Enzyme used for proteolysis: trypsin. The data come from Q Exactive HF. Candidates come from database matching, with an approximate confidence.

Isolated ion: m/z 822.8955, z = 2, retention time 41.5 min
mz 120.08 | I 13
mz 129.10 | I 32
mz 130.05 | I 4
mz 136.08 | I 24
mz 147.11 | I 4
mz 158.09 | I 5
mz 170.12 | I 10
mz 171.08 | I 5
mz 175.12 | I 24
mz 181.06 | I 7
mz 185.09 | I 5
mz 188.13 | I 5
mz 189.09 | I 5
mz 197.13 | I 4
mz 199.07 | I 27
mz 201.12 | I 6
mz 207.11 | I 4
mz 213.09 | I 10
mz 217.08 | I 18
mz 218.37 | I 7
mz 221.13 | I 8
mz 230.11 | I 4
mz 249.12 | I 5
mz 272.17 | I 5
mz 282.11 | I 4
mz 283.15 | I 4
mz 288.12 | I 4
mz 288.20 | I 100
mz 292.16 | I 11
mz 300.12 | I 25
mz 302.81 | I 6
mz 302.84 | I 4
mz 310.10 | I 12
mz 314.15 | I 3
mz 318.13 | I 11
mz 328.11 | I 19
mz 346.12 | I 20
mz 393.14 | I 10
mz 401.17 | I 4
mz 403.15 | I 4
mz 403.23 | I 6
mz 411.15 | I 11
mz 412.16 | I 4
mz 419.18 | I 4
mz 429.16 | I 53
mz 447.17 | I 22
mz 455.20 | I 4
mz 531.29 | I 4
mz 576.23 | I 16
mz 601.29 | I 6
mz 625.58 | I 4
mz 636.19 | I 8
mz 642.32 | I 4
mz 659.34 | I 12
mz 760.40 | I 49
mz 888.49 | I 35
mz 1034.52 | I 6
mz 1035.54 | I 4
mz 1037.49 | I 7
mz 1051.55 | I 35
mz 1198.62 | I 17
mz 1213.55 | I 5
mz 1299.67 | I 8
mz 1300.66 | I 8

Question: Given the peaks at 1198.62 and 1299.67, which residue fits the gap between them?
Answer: Gap 101.05: threonine (T), residue mass 101.05.

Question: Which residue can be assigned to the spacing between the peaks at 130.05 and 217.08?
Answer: gap=87.03; residue=serine (S); residue mass=87.03

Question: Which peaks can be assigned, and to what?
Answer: imm(F) (120.08) | b1+ (130.05) | imm(Y) (136.08) | y1-NH3+ (158.09) | y1+ (175.12) | a2+ (189.09) | b2-H2O+ (199.07) | b2+ (217.08) | internal TF-CO (221.13) | internal TQ (230.11) | internal TF (249.12) | y2+ (288.20) | internal YK (292.16) | a3+ (318.13) | b3-H2O+ (328.11) | b3+ (346.12) | y3+ (403.23) | a4+ (419.18) | b4-H2O+ (429.16) | b4+ (447.17) | y4+ (531.29) | b5-H2O+ (576.23) | y5-NH3+ (642.32) | y5+ (659.34) | y6+ (760.40) | y7+ (888.49) | y8-NH3+ (1034.52) | y8+ (1051.55) | y9+ (1198.62) | y10+ (1299.67) | y10+ M+1 (1300.66)

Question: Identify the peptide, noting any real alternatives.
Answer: [+42.0106]-SSETFYKTQQDLR
Reliability: 99%